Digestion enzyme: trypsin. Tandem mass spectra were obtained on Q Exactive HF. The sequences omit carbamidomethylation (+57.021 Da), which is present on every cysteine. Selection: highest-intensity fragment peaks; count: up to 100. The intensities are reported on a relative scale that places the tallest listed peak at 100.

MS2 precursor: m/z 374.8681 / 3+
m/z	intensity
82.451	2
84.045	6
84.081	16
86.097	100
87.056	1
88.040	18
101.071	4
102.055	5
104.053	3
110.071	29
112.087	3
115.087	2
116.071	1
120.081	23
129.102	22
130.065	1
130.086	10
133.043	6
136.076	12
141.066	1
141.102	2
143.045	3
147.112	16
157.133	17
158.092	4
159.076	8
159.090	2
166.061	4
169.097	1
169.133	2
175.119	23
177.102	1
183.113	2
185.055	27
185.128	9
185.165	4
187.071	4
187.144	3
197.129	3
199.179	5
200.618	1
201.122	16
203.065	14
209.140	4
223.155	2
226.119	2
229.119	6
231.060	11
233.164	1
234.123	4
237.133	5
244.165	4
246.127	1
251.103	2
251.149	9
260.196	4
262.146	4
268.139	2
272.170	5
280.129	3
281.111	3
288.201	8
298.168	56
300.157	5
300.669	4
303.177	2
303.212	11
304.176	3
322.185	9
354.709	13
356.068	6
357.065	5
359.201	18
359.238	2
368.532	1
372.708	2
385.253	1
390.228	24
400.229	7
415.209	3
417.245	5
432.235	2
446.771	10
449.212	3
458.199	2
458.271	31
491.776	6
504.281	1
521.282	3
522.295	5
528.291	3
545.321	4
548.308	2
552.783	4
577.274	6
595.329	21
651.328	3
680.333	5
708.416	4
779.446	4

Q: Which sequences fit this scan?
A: DDIAIHVSPR [confident]

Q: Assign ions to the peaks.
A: immonium L/I = 86.097 | y5²⁺ = 298.168 | y4 = 458.271 | immonium H = 110.071 | y7²⁺ = 390.228 | y1 = 175.119 | y5 = 595.329 | a1 = 88.040 | y3 = 359.201 | int IA-CO = 157.133 | int DI-CO = 201.122 | a2 = 203.065 | y6²⁺ = 354.709 | b2 = 231.060 | y8²⁺ = 446.771 | int AIH = 322.185 | int IA = 185.128 | int IH = 251.149 | int DI = 229.119 | y2 = 272.170 | int HV = 237.133 | int DIA = 300.157 | y6 = 708.416 | y7 = 779.446 | y1-NH3 = 158.092 | int HV-CO = 209.140 | immonium R-NH3 = 112.087 | int IH-CO = 223.155 | y9²⁺ = 504.281

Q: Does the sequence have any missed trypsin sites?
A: None.

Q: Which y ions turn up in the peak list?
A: y1, y2, y3, y4, y5, y6, y7, y8 and y9.

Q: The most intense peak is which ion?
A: The m/z 86.097 peak is immonium L/I, meaning the immonium ion of leucine or isoleucine.

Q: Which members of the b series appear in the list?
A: b2.